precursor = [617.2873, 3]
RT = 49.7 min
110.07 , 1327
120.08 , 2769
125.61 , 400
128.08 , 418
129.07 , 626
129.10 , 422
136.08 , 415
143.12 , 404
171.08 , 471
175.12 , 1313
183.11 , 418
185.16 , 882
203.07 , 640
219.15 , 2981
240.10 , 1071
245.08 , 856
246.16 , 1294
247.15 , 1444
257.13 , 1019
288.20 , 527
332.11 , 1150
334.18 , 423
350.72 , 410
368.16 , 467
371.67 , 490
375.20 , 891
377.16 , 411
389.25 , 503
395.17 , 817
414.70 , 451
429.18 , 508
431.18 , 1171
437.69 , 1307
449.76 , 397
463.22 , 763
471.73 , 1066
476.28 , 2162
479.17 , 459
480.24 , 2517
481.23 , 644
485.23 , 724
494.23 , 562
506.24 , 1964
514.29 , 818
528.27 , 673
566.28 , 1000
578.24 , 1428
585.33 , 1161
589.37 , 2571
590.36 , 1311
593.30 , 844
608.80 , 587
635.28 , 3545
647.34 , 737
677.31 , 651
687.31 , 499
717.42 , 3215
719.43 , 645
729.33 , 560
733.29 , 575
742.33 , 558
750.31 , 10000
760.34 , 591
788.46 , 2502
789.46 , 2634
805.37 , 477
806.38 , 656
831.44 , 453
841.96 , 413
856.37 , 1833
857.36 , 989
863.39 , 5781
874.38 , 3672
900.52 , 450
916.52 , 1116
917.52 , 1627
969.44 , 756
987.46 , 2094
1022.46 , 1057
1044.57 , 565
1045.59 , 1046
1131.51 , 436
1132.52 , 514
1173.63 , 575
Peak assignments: 175.12 is y1+, 246.16 is y2+, 375.20 is y3+, 506.24 is y4+, 635.28 is y5+, 750.31 is y6+, 863.39 is y7+, 395.17 is b3+, 760.34 is b8+, 874.38 is b9+, 437.69 is b9++, 987.46 is b10+, 494.23 is b10++, 240.10 is b2-H2O+, 377.16 is b3-H2O+, 742.33 is b8-H2O+, 371.67 is b8-H2O++, 856.37 is b9-H2O+, 429.18 is b9-NH3++, 969.44 is b10-H2O+, 485.23 is b10-H2O++, 729.33 is b14-H2O++, 245.08 is DE internal, 110.07 is imm(H)
Candidate: EQHPGPGGNILDEMEAR
How sure: 99%
Formula: C76H120N24O28S; Theoretical neutral mass: 1848.8425 Da; Share of listed intensity explained: 42%; Bond coverage: 10 of 16; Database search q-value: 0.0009; Protein's organism: Rattus norvegicus; Stretches of unproven order: E1-H3, P4-G8
Likely interfering peptide: VFSDEVQQQAQLSTIR [z=3] - 247.15 is b2+, 288.20 is y2+, 389.25 is y3+, 476.28 is y4+, 578.24 is b5+, 589.37 is y5+, 677.31 is b6+, 717.42 is y6+, 788.46 is y7+, 805.37 is b7+, 916.52 is y8+, 1132.52 is b10+

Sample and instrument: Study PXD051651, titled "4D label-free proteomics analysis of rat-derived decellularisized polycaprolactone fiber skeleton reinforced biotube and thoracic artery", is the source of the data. The sample comes from Rattus norvegicus. Sample conditions: material: decellularized polycaprolactone fiber reinforced biotube. The digest was prepared with trypsin. Instrument = Orbitrap Fusion; fragmentation = HCD.